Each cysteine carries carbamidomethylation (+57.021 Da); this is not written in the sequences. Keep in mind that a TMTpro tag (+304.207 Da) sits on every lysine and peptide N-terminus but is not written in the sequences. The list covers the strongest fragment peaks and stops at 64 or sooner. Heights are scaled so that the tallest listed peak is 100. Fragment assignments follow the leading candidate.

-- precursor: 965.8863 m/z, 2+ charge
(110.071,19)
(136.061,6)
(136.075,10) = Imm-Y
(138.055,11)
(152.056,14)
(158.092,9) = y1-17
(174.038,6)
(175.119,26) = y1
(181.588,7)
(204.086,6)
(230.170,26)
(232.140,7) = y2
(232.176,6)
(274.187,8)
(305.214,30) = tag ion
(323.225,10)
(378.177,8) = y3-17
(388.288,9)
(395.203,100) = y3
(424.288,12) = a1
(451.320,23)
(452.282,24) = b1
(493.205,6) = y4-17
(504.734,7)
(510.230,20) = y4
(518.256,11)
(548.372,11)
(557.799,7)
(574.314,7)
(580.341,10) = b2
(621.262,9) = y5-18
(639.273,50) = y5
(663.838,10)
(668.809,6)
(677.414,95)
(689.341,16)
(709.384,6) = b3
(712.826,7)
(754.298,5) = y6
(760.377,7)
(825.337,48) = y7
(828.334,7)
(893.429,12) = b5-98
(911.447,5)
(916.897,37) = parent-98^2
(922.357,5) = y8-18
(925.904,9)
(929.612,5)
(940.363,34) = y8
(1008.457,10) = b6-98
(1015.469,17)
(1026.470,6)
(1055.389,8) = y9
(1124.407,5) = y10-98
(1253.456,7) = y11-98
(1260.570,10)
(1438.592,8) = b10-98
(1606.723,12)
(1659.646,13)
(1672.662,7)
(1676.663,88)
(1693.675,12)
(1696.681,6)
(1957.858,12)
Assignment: FQES(ph)DDADEDYGR
Posterior probability: 99%
Theoretical neutral mass: 1929.7590 Da; Precursor error: -0.5 ppm; Matched intensity: 48%; Bonds covered: 12 of 12; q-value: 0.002; Precursor neutral mass: 1929.758 Da; Peptide ends: one end was not made by the enzyme; Stretches of unproven order: none

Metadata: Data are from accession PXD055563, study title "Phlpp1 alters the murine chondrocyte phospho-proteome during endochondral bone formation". The sample is from Mus musculus. Recorded for this sample: material: chondrocytes; extract: phosphopeptide enriched (Fe-NTA); fraction: 03. The proteins underwent trypsin digestion. Instrument for these spectra: Orbitrap Fusion Lumos.